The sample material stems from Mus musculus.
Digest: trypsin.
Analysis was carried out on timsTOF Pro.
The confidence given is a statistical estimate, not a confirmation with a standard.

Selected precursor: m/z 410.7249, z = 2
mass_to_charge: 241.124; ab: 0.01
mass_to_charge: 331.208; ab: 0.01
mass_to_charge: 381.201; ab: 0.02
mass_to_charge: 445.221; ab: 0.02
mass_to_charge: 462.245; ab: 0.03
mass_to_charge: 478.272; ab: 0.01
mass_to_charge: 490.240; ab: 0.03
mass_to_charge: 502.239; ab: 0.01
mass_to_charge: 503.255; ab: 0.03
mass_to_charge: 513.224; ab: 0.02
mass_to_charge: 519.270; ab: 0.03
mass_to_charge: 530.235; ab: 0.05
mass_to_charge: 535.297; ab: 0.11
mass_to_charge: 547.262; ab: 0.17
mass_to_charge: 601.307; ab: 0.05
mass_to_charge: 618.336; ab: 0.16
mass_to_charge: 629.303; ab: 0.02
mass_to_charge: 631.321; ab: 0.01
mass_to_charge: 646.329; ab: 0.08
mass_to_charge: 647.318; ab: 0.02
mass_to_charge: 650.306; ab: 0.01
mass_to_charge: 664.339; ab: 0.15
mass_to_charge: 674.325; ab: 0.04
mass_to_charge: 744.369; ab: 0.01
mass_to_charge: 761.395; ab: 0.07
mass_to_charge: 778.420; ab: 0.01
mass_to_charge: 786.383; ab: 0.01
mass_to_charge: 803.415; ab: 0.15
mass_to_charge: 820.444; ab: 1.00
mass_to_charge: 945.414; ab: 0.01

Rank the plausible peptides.
REGFGVR, 0.99

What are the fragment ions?
mz,ion
331.208,y3
462.245,a4
478.272,y4
490.240,b4
519.270,a5
530.235,b5-17
535.297,y5
547.262,b5
618.336,a6
629.303,b6-17
646.329,b6
647.318,y6-17
664.339,y6
820.444,parent

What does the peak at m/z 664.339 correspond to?
m/z 664.339 is identified as y6, representing the last 6 residues (EGFGVR), charge 1+.

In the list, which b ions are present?
b4, b5 and b6.

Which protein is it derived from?
Tumor protein p63-regulated gene 1-like protein (Tprg1l, Q9DBS2), residues 152 to 158.

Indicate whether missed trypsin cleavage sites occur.
The chain stayed uncut after R1, which makes 1.